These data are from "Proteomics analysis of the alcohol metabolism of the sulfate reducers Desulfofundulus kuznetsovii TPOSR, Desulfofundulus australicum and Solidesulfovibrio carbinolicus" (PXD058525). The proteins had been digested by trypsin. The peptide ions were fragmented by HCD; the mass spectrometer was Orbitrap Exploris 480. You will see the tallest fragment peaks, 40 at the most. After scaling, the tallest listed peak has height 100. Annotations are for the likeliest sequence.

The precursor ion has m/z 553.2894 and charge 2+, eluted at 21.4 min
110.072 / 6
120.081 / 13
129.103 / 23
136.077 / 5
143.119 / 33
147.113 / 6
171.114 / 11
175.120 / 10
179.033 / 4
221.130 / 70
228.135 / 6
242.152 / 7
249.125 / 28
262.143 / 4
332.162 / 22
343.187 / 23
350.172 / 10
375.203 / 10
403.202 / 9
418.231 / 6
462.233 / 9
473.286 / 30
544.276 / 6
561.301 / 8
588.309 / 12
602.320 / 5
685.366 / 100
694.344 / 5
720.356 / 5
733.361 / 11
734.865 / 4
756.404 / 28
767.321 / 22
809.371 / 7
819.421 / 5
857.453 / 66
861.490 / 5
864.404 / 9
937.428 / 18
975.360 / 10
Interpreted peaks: 175.120: y1 +R | 473.286: y5 | 588.309: y6 +D | 685.366: y7 +P | 343.187: y7 2+ | 756.404: y8 +A | 857.453: y9 +T | 249.125: b2 +TF | 350.172: b3 +T | 332.162: b3-H2O | 403.202: b4-H2O | 221.130: a2 | 242.152: internal GAL | 120.081: imm. F
Matches: {"TFTAPDGGALR": "confident, 99%"}
Modifications: none; Share of listed intensity explained: 64%; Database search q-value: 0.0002; Protein: Malate synthase G (glcB, A0A4P6HMY8); Location: 320-330; Residues the ladder does not order: T1-F2, G7-L10